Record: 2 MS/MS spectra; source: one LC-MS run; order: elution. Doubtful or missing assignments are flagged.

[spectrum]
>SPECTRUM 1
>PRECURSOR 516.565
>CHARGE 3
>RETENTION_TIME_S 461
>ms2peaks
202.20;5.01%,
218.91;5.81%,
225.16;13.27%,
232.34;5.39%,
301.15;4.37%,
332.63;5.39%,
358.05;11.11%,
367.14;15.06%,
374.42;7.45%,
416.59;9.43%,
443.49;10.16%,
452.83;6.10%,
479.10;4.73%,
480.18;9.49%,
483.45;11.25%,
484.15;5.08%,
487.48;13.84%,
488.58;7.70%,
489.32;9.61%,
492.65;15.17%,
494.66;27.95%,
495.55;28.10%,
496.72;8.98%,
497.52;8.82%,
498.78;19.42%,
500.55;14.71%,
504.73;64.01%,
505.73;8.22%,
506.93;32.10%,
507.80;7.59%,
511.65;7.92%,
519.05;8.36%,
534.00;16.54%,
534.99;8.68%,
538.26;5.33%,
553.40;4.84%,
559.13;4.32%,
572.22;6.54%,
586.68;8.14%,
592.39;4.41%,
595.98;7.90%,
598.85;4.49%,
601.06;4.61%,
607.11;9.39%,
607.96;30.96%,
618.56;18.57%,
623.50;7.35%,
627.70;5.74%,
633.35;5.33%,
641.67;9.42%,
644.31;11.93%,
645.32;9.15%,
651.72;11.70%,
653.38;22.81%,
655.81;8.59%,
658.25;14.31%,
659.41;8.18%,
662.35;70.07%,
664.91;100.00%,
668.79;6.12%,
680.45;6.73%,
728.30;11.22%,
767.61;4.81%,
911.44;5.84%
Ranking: {"SHSIGHNSNYM(ox)ER": 0.55}
Measured neutral mass: 1546.673 Da
Peak annotations:
ion	m/z
b2	225.16
b7++	367.14
y8++	534.00
y11++	662.35
y5	728.30

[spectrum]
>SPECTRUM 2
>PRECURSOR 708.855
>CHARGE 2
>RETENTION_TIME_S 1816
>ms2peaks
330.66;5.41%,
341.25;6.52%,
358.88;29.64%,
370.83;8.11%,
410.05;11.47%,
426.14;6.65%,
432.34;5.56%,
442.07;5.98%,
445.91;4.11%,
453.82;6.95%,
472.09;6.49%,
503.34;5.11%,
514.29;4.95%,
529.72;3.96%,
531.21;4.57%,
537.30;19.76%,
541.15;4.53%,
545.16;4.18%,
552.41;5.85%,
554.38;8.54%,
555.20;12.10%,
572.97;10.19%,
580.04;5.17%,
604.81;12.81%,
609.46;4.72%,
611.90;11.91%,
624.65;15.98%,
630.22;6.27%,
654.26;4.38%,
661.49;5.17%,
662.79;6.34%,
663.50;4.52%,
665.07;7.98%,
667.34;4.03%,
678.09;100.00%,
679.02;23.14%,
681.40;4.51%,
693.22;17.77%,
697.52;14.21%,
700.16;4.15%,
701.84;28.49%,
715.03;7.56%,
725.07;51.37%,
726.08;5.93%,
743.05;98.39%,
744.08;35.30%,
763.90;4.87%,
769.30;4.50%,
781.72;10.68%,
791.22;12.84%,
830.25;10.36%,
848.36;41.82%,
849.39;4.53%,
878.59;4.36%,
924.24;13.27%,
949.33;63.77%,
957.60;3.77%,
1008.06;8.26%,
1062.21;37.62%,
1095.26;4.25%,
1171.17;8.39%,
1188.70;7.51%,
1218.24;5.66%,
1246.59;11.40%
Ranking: {"DLGTDM(ox)ARSVAHK": 0.40}
Measured neutral mass: 1415.695 Da
Peak annotations:
ion	m/z
y5	541.15
y6	697.52
b10	1062.21
y11	1188.70

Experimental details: The protease here was trypsin. The mass spectrometer used was LTQ Orbitrap, with CID as the fragmentation method. Fragment tolerance: 0.5 m/z.